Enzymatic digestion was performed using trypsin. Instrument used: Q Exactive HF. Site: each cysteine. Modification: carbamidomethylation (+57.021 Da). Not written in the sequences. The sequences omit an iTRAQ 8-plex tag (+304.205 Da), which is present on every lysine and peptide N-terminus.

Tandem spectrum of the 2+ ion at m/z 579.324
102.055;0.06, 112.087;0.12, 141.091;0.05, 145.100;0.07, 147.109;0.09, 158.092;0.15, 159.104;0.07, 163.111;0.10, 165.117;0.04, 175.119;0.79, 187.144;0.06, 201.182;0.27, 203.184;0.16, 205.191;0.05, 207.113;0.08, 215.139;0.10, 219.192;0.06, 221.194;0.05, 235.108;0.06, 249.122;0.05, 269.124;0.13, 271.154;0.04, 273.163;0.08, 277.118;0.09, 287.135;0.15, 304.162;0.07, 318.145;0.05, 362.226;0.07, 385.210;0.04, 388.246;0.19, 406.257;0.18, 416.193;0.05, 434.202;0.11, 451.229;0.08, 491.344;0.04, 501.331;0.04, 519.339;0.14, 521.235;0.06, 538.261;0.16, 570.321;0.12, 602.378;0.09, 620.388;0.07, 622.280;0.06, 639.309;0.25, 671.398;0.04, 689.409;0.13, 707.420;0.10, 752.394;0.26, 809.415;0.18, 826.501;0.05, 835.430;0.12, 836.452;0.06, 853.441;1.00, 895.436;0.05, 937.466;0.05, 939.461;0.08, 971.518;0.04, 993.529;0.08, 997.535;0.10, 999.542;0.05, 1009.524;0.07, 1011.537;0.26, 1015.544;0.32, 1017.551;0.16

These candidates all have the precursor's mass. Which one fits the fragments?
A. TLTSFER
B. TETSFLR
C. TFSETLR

(A)
Matches among the b and y ions: 10 for A, 3 for B and 3 for C.

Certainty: firm
Fragment assignments: 175.12 [y1], 752.39 [y6], 639.31 [y5], 406.26 [b1], 538.26 [y4], 158.09 [y1-NH3], 287.14 [y2-NH3], 519.34 [b2], 689.41 [b4-H2O], 570.32 [precursor-H2O++], 112.09 [R-NH3 immonium], 434.20 [y3-NH3], 707.42 [b4], 602.38 [b3-H2O], 451.23 [y3], 304.16 [y2], 620.39 [b3], 102.06 [E immonium], 622.28 [y5-NH3], 521.24 [y4-NH3], 501.33 [b2-H2O], 491.34 [a2]